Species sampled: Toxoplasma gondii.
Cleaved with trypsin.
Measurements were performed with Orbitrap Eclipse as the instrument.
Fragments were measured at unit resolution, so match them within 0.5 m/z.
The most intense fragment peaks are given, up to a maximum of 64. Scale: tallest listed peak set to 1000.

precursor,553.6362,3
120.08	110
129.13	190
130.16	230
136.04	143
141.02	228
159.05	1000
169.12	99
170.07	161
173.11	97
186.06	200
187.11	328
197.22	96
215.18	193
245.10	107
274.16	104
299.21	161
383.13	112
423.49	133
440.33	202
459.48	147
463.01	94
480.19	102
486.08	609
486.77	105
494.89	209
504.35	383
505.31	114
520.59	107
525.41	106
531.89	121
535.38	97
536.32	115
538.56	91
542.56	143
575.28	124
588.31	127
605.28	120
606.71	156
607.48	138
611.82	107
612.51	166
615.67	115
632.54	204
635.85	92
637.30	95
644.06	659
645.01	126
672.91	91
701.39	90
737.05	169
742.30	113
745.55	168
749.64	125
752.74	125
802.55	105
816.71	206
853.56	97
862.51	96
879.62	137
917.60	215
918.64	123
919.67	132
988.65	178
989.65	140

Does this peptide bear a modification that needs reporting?
Yes. Mods: oxidation on M13.

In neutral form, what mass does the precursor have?
1657.887 Da. Working: subtract the proton mass 1.00728 from the m/z, then multiply by 3.

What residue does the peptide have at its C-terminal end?
K = lysine.

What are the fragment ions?
129.13 is y1-H2O; 130.16 is y1-NH3; 159.05 is imm. W; 169.12 is b2-H2O; 187.11 is b2; 459.48 is y8²⁺; 494.89 is y9²⁺; 504.35 is y4; 505.31 is y4 13C; 615.67 is y11²⁺; 632.54 is y5; 644.06 is y12²⁺; 737.05 is y13²⁺; 745.55 is y6; 917.60 is y8; 918.64 is y8 13C; 988.65 is y9; 989.65 is y9 13C

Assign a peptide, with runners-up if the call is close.
1) ADWGQLATAIKPM[Oxidation]LK, 0.99